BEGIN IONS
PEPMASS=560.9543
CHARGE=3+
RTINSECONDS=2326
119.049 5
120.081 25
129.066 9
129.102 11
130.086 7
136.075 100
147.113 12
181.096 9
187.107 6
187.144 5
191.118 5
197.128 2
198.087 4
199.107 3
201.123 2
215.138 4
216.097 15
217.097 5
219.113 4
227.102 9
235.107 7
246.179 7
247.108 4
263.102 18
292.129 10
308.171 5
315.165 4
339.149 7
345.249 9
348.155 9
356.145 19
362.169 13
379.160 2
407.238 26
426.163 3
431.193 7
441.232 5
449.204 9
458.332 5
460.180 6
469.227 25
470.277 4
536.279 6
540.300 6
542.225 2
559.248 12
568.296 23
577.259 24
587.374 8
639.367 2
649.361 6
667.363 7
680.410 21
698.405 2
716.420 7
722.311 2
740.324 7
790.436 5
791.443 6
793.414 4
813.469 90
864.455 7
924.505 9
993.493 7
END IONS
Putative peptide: FDVSQYQPEEIVVK
How sure: 99%
Monoisotopic mass: 1679.8407 Da
Mass error: +0.2 ppm
Share of listed intensity explained: 77%
Precursor neutral mass: 1679.841 Da
Order taken from the database: F1-D2
Explained peaks: 136.075 -> imm Y, 813.469 -> y7, 407.238 -> y7(2+), 120.081 -> imm F, 469.227 -> internal PEEI, 577.259 -> b5, 568.296 -> internal PEEIV, 356.145 -> internal PEE, 263.102 -> b2, 216.097 -> internal SQ, 362.169 -> b3, 147.113 -> y1, 559.248 -> b5-18, 129.102 -> y1-18, 292.129 -> internal QY, 227.102 -> internal PE, 345.249 -> y3, 924.505 -> y8-17, 449.204 -> b4, 587.374 -> y5, 716.420 -> y6, 246.179 -> y2, 235.107 -> a2, 130.086 -> y1-17, 667.363 -> internal PEEIVV, 740.324 -> b6, 431.193 -> b4-18, 187.107 -> internal VS, 458.332 -> y4, 315.165 -> internal VSQ, 198.087 -> internal SQ-18, 199.107 -> internal PE-28, 722.311 -> b6-18, 379.160 -> internal SQY, 698.405 -> y6-18
Probably mixed in: GIHVEVSAAELNTLQPIHVSK, 4+, precursor 561.31. Ions: 308.171 -> b3, 536.279 -> b5, 680.410 -> y6, 793.414 -> b8, 864.455 -> b9, 993.493 -> b10

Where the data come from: The sample: material: salivary glands (mature females); extract: soluble protein, trypsin digest. Enzyme used for proteolysis: trypsin. Acquisition was done on Q Exactive Plus.